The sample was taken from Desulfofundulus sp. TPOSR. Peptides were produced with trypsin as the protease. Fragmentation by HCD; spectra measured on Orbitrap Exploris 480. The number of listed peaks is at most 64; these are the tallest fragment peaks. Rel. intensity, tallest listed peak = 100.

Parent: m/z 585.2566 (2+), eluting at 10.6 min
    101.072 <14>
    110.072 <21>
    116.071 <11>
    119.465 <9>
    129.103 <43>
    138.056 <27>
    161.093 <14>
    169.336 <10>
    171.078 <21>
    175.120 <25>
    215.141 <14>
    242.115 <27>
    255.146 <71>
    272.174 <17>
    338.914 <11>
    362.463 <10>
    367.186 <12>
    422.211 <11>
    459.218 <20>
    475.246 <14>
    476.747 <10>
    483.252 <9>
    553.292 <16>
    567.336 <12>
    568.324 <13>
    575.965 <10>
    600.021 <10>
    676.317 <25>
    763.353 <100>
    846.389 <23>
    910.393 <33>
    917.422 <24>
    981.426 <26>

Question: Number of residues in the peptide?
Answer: Residues: 10.

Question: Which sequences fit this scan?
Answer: STAM[Oxidation]SSNWNR (high)

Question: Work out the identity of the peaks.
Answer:
y1: 175.12
y3: 475.25
y5: 676.32
y6: 763.35
y7: 910.39
y8: 981.43
y7-CH4SO: 846.39
y8-CH4SO: 917.42
b2-H2O: 171.08
b3-H2O: 242.12
a2: 161.09